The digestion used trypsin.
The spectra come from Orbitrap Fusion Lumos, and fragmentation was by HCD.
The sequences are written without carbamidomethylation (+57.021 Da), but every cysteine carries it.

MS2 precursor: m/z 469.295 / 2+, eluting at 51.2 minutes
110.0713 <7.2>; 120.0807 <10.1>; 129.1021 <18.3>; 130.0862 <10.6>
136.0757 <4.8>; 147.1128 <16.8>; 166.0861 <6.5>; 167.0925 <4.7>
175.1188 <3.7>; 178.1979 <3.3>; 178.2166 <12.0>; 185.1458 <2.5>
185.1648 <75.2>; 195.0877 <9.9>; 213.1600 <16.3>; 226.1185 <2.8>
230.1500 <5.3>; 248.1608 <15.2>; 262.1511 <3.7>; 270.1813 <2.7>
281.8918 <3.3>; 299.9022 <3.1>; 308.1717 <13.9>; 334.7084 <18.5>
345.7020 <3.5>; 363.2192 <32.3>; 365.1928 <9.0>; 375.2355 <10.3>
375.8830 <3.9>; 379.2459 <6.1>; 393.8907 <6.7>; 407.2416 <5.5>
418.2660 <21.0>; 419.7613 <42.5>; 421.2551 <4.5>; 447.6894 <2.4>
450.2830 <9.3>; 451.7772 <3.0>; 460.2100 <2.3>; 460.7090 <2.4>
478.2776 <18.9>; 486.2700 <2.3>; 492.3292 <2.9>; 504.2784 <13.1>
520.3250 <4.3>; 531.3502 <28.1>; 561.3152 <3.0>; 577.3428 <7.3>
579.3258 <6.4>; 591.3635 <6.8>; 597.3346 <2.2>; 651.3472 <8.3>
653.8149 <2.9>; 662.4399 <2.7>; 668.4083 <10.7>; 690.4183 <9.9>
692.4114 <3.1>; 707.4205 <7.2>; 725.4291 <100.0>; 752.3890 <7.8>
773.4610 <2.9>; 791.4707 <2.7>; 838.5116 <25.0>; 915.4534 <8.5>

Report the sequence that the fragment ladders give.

The precursor's neutral mass is 936.575 Da, given m/z 469.295 and charge 2+.

The y-ion series, read from the C-terminus, with a start of 19.018 (water plus a proton):
y1 147.1128: +128.0950 = K
y2 248.1608: +101.0480 = T
y4 418.2660: +170.1052 = maybe A + V, or G + L/I; order not shown
y5 531.3502: +113.0842 = L/I
y6 668.4083: +137.0581 = H
y7 725.4291: +57.0208 = G
y8 838.5116: +113.0825 = L/I
Final y -> MH+: 99.07 = V

Reading from the N-terminal end, the b series starts at a proton (1.007):
b2 213.1600: +212.1527 = maybe L/I + V; order not shown
b3 270.1813: +57.0213 = G
b4 407.2416: +137.0603 = H
b5 520.3250: +113.0834 = L/I
b6 577.3428: +57.0178 = G
b8 791.4707: +214.1279 = maybe L/I + T; order not shown
Last b -> MH+ - H2O (whole peptide): 128.10 = K

The complement of y 248.1608 lies 113.09 from b 577.3428: L/I

The matching sequence is VLGHLGITK, which has a calculated mass of 936.576 Da. The mass differences alone cannot distinguish L from I.

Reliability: confident, 99%
Assignments: imm(H) at 110.0713, y1-H2O at 129.1021, y1-NH3 at 130.0862, y1 at 147.1128, GH-CO internal at 167.0925, a2 at 185.1648, GH internal at 195.0877, b2 at 213.1600, y2-H2O at 230.1500, y2 at 248.1608, b3 at 270.1813, LGH internal at 308.1717, y6++ at 334.7084, y7++ at 363.2192, GHLG internal at 365.1928, a4 at 379.2459, b4 at 407.2416, y4 at 418.2660, y8++ at 419.7613, LGHL internal at 421.2551, a5 at 492.3292, b5 at 520.3250, y5 at 531.3502, b6 at 577.3428, y6 at 668.4083, y7-H2O at 707.4205, y7 at 725.4291, b8-H2O at 773.4610, b8 at 791.4707, y8 at 838.5116